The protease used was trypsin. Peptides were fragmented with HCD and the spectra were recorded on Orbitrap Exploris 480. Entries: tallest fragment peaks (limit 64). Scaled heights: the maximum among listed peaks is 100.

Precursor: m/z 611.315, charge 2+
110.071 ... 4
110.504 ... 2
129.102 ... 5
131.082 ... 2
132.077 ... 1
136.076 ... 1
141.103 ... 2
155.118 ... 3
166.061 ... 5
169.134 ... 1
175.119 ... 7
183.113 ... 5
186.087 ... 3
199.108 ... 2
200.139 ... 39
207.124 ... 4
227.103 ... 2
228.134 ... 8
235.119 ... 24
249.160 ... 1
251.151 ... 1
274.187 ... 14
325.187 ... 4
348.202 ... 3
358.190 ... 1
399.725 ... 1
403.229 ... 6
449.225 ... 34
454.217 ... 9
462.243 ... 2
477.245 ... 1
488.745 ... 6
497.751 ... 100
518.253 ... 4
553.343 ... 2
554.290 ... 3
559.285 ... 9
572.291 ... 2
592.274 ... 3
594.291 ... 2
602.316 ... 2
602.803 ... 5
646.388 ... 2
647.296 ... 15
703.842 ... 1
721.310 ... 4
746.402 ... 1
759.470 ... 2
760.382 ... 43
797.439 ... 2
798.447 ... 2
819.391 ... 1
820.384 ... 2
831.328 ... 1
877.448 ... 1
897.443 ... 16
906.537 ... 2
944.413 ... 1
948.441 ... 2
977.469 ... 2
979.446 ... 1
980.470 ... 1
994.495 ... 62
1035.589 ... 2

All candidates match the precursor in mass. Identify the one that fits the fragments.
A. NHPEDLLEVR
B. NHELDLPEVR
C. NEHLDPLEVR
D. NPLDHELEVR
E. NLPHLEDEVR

E, peptide NLPHLEDEVR. b and y ions that find a matching peak: 6 for A, 6 for B, 6 for C, 9 for D and 16 for E.

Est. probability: 99%
Fragment assignments: 175.119: y1, 274.187: y2, 403.229: y3, 518.253: y4, 647.296: y5, 760.382: y6, 897.443: y7, 449.225: y7^2, 994.495: y8, 497.751: y8^2, 554.290: y9^2, 228.134: b2, 325.187: b3, 462.243: b4, 819.391: b7, 948.441: b8, 977.469: y8-17, 488.745: y8-18^2, 200.139: a2, 602.803: p-17^2, 207.124: int(PH-28), 235.119: int(PH), 251.151: int(HL), 348.202: int(LPH), 477.245: int(PHLE), 592.274: int(PHLED), 721.310: int(PHLEDE), 110.071: imm H